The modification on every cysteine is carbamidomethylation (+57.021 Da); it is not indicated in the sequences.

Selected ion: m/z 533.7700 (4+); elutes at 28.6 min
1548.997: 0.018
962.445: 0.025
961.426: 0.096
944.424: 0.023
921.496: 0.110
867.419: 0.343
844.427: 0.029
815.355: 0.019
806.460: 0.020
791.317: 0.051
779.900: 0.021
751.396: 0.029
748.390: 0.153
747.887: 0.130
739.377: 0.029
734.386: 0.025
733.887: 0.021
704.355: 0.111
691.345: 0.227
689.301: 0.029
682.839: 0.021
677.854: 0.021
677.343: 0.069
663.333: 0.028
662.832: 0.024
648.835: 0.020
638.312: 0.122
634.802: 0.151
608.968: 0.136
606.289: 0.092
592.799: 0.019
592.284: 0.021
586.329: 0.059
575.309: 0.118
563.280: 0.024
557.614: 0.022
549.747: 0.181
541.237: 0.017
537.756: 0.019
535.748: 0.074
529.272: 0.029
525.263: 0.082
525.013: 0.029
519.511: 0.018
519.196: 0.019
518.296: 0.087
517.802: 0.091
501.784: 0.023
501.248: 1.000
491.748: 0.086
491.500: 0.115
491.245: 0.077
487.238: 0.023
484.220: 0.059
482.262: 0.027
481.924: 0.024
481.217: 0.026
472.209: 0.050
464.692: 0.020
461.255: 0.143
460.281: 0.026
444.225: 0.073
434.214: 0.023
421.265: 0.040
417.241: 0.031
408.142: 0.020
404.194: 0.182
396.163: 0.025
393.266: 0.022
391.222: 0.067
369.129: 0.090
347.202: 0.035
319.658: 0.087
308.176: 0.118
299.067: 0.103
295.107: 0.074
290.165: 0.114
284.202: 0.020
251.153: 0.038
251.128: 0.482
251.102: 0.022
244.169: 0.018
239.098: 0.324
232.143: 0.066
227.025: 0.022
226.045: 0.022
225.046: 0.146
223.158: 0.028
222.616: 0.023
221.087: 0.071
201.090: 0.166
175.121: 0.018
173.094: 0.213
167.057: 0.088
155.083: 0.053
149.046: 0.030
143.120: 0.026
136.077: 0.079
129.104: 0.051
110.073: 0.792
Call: GLHHEDGSQHIGLLHPGDRG
P(correct): 0.99
PTMs: none
Calculated monoisotopic mass: 2131.0307 Da
Mass error: +9.4 ppm
From protein: tRNA-splicing endonuclease subunit Sen2 (TSEN2, Q8NCE0)
Location: 233-252
Measured neutral mass: 2131.051 Da
Peak identities:
m/z 110.073: imm(H)
m/z 143.120: a2
m/z 155.083: internal PG
m/z 223.158: internal LH-CO
m/z 232.143: y2
m/z 251.128: y5^2
m/z 251.153: internal LH
m/z 284.202: internal IGL
m/z 290.165: b3-H2O
m/z 308.176: b3
m/z 319.658: y6^2
m/z 391.222: y11^3
m/z 404.194: y4
m/z 421.265: internal HIGL
m/z 461.255: y9^2
m/z 472.209: b9-H2O^2
m/z 481.217: b9^2
m/z 481.924: y14^3
m/z 482.262: y14^3 iso1
m/z 484.220: y5-NH3
m/z 491.245: y18^4
m/z 491.500: y18^4 iso1
m/z 491.748: y18^4 iso2
m/z 501.248: y5
m/z 517.802: y10^2
m/z 529.272: p-H2O^4
m/z 541.237: b10-NH3^2
m/z 549.747: b10^2
m/z 563.280: y16^3
m/z 586.329: y11^2
m/z 606.289: b11^2
m/z 608.968: y17^3
m/z 634.802: b12^2
m/z 638.312: y6
m/z 691.345: b13^2
m/z 739.377: b14-NH3^2
m/z 747.887: b14^2
m/z 748.390: b14^2 iso1
m/z 751.396: y7
m/z 779.900: y15^2
m/z 815.355: b8-H2O
m/z 844.427: y16^2
m/z 921.496: y9
m/z 961.426: b9

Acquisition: Sample origin: Homo sapiens. The fragmentation method was HCD.